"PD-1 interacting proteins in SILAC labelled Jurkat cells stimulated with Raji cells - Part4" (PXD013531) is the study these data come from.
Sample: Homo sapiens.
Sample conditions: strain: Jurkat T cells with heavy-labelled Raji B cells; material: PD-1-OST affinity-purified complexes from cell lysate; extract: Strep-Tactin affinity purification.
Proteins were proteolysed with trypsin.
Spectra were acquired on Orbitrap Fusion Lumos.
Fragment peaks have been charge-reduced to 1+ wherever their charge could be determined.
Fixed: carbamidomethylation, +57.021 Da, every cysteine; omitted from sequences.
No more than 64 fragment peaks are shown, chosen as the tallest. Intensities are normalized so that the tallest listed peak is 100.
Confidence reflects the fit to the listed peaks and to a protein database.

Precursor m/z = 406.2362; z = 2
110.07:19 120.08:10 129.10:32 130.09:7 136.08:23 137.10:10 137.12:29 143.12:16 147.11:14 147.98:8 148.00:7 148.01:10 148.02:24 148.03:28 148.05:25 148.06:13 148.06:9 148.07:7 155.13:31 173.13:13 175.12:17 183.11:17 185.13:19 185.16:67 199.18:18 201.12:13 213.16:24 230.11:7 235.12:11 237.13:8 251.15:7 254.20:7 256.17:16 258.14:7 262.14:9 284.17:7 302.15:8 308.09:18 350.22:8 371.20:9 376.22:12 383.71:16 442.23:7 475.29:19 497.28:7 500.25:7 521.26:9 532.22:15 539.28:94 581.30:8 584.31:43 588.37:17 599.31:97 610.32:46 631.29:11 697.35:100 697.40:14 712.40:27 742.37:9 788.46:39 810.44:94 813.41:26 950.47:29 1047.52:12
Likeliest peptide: VLVEDTK(+8) - almost certain
Precursor mass error: +0.0 ppm
Bond coverage: 6 of 6
Ion assignments: 155.13: y1 | 256.17: y2 | 371.20: y3 | 500.25: y4 | 599.31: y5 | 712.40: y6 | 213.16: b2 | 137.12: y1-H2O | 581.30: y5-H2O | 185.16: a2